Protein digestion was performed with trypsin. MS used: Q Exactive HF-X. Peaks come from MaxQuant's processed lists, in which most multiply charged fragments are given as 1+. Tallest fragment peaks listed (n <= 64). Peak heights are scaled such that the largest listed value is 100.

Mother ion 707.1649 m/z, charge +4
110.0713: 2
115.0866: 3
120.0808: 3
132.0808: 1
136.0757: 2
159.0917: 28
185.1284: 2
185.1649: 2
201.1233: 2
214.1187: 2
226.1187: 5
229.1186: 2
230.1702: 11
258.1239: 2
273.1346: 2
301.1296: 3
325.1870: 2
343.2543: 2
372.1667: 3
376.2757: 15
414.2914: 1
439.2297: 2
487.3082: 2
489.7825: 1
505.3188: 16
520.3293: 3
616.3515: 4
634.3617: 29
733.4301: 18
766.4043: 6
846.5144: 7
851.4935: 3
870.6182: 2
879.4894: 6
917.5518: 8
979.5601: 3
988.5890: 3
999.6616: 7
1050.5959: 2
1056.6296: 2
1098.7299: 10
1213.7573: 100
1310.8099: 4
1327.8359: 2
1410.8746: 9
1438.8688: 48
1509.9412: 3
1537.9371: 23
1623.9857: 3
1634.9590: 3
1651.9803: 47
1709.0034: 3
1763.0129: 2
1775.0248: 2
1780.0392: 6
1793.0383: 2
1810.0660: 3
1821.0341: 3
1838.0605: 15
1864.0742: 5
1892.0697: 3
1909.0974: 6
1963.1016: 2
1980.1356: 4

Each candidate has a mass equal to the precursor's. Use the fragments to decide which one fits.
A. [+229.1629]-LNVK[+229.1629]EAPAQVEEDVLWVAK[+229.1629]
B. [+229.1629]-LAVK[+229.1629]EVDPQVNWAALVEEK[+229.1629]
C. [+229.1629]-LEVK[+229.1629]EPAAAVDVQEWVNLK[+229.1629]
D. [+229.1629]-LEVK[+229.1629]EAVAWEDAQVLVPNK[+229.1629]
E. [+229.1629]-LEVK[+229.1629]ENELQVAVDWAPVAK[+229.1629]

Chosen: B ([+229.1629]-LAVK[+229.1629]EVDPQVNWAALVEEK[+229.1629]).

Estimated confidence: very high
Labelled peaks: Imm-W = 159.0917, int. AL = 185.1284, int. EV-CO = 201.1233, int. VN = 214.1187, int. PQ = 226.1187, int. EV = 229.1186, intact tag = 230.1702, int. WA = 258.1239, int. NW-CO = 273.1346, int. NW = 301.1296, int. PQV = 325.1870, b1 = 343.2543, int. NWA = 372.1667, y1 = 376.2757, b2 = 414.2914, int. PQVN = 439.2297, y2-H2O = 487.3082, y2 = 505.3188, y3-H2O = 616.3515, y3 = 634.3617, y4 = 733.4301, y5 = 846.5144, b4 = 870.6182, y6 = 917.5518, y7 = 988.5890, b5 = 999.6616, b6 = 1098.7299, b7 = 1213.7573, b8 = 1310.8099, a9 = 1410.8746, b9 = 1438.8688, a10 = 1509.9412, b10 = 1537.9371, a11 = 1623.9857, b11-NH3 = 1634.9590, b11 = 1651.9803, a12 = 1810.0660, b12-NH3 = 1821.0341, b12 = 1838.0605, b13-NH3 = 1892.0697, b13 = 1909.0974, b14-NH3 = 1963.1016, b14 = 1980.1356